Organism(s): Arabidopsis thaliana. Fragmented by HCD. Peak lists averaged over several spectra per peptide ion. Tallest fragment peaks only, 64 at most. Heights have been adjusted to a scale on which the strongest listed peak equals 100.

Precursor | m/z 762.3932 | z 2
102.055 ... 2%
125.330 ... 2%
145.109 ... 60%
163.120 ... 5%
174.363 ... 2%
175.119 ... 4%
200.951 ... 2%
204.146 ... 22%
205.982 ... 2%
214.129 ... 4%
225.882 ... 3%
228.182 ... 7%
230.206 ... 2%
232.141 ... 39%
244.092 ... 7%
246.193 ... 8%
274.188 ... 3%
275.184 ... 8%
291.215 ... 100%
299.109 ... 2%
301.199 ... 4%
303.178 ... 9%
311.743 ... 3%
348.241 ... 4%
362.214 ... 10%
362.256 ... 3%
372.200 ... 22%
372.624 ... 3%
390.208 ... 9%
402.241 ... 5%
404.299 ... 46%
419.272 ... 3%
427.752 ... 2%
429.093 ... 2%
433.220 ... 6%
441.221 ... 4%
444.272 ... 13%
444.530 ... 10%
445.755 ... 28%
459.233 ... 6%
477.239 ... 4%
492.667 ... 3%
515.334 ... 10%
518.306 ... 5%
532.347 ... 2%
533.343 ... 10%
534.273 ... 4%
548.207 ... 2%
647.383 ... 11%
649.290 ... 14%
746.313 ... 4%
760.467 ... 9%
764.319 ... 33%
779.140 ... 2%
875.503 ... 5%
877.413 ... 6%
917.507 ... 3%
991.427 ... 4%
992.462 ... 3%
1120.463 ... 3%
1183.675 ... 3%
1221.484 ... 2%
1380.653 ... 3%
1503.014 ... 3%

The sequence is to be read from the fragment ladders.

At charge 2+, a precursor m/z of 762.3932 gives a neutral mass of 1522.772 Da.

In the y series, reading runs from the C-terminus and begins at water plus a proton (19.018):
y1 291.215: +272.197 = K(+144.10)
y2 404.299: +113.084 = L/I
y3 533.343: +129.044 = E
y4 647.383: +114.040 = N
y5 760.467: +113.084 = L/I
y6 875.503: +115.036 = D
What is left from the last y ion to MH+: 648.28 = a stretch of undetermined residues

From a start of one proton (1.007), the b ions read from the N-terminal end:
b1 232.141: +231.134 = S with the terminal +144.10
b2 303.178: +71.037 = A
b3 390.208: +87.030 = S
b4 477.239: +87.031 = S
b5 534.273: +57.034 = G
b6 649.290: +115.017 = D
b7 764.319: +115.029 = D
b8 877.413: +113.094 = L/I

Result: [+144.1021]-SASSGDDLNEIK[+144.1021], 1522.772 Da (calculated). Telling L from I takes more than these masses.

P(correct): 0.99
Peaks accounted for:
  291.215 y1
  145.109 tag ion
  404.299 y2
  232.141 b1
  764.319 b7
  372.200 b3-H2O
  204.146 a1
  649.290 b6
  647.383 y4
  362.214 a3
  515.334 y3-H2O
  533.343 y3
  303.178 b2
  760.467 y5
  390.208 b3
  275.184 a2
  244.092 internal NE
  877.413 b8
  459.233 b4-H2O
  875.503 y6
  746.313 b7-H2O
  534.273 b5
  991.427 b9
  477.239 b4
  274.188 y1-NH3
  102.055 Imm-E